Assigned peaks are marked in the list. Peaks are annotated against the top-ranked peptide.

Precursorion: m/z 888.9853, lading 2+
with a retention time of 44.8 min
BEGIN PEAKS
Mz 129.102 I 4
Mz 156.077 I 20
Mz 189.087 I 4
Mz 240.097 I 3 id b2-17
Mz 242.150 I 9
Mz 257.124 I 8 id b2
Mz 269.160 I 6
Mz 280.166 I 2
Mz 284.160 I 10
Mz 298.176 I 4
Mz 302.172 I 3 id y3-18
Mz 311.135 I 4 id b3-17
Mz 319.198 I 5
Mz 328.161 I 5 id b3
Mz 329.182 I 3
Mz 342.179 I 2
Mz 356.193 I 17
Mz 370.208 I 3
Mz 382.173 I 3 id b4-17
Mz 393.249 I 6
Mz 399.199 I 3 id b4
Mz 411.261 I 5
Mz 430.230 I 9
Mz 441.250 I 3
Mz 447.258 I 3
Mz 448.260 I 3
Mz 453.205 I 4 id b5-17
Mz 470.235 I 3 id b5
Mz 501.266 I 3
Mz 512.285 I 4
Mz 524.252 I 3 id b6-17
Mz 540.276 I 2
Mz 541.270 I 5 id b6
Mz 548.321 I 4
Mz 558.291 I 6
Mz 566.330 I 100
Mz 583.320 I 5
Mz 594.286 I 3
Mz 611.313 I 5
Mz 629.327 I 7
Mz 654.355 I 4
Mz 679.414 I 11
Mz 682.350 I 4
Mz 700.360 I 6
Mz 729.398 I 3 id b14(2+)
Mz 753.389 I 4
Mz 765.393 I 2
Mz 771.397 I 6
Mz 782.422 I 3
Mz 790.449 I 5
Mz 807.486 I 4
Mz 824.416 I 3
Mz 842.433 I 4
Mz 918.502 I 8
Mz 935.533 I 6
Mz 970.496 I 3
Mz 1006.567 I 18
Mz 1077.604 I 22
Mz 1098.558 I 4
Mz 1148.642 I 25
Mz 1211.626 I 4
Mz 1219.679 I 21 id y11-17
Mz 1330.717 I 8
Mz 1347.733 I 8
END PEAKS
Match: QQAAAAQQIPISLHTSL
Posterior probability: 90%
PTMs: none
Theoretical neutral mass: 1775.9530 Da
Bonds covered: 6 of 16
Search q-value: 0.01
Observed mass: 1775.956 Da
Residues whose order the peaks leave open: Q7-H14, T15-L17

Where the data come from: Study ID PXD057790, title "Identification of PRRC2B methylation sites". The sample comes from Homo sapiens. The sample: strain: HEK 293T; extract: chymotrypsin digest. Proteins were proteolysed with chymotrypsin. How were the spectra acquired? On Q Exactive, using HCD.